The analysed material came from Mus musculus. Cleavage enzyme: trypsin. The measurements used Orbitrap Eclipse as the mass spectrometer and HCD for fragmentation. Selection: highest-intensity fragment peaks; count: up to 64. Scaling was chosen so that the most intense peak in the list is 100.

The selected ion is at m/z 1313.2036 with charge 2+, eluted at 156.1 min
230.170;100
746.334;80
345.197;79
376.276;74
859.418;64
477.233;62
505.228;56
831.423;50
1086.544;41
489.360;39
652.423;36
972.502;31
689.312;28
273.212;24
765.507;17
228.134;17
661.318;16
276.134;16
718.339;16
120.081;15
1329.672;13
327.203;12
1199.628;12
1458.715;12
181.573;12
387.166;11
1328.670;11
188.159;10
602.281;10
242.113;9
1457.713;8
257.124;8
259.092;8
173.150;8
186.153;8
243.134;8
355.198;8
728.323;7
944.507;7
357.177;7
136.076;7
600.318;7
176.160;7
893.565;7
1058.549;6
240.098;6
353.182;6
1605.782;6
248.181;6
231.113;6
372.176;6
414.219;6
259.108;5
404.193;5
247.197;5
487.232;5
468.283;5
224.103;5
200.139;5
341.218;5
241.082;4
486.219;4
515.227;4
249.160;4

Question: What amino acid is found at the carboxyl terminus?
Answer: Lysine, symbol K.

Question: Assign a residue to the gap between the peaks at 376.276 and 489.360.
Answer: The spacing of 113.084 matches leucine or isoleucine (L/I), whose residue mass is 113.084.

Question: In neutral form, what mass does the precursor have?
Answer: A neutral mass of 2624.393 Da follows from (m/z − 1.00728) × 2.

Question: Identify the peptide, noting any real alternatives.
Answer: {"(+229.16)-DC(+57.02)PSGILNLEEFQQLYIK(+229.16)": 0.99}

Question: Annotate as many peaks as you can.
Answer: 120.081 -> imm(F), 136.076 -> imm(Y), 200.139 -> int(LN-CO), 224.103 -> int(PSG-H2O), 228.134 -> int(LN), 230.170 -> whole tag, 241.082 -> int(EE-H2O), 242.113 -> int(PSG), 243.134 -> int(LE), 257.124 -> int(QQ), 259.092 -> int(EE), 276.134 -> int(FQ), 341.218 -> int(ILN), 345.197 -> b1, 355.198 -> int(PSGI), 357.177 -> int(NLE), 372.176 -> int(LEE), 376.276 -> y1, 404.193 -> int(FQQ), 468.283 -> int(PSGIL), 477.233 -> a2, 486.219 -> int(NLEE), 489.360 -> y2, 505.228 -> b2, 602.281 -> b3, 652.423 -> y3, 661.318 -> a4, 689.312 -> b4, 718.339 -> a5, 728.323 -> b5-H2O, 746.334 -> b5, 765.507 -> y4, 831.423 -> a6, 859.418 -> b6, 893.565 -> y5, 944.507 -> a7, 972.502 -> b7, 1058.549 -> a8, 1086.544 -> b8, 1199.628 -> b9, 1328.670 -> b10, 1329.672 -> b10 iso1, 1457.713 -> b11, 1458.715 -> b11 iso1